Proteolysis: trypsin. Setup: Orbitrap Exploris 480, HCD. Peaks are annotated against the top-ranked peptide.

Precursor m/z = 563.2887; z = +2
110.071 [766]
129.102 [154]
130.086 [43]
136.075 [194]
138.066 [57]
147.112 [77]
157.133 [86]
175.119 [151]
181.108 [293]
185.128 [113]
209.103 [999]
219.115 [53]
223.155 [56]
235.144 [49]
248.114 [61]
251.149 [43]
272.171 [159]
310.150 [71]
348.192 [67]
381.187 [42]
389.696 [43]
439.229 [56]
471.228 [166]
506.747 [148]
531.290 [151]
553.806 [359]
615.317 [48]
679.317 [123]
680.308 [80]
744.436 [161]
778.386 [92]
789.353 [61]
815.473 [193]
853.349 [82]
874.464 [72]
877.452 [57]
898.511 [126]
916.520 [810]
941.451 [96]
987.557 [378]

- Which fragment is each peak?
  175.119 (y1 +R), 679.317 (y5), 778.386 (y6 +V), 389.696 (y6^2), 941.451 (y7 +Y), 471.228 (y7^2), 506.747 (y8^2 +A), 185.128 (b2 +IA), 348.192 (b3 +Y), 615.317 (y5-CH4SO), 381.187 (y6-NH3^2), 877.452 (y7-CH4SO), 439.229 (y7-CH4SO^2), 157.133 (a2), 531.290 (precursor-CH4SO^2), 136.075 (imm(Y))

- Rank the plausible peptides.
  IAYVNKM(ox)DR
Est. probability: 0.99
Next best: none close
Probable co-eluting peptide: HATAGTVAIGAR (2+), giving 209.103 (b2), 310.150 (b3), 744.436 (y8), 815.473 (y9), 916.520 (y10), 987.557 (y11)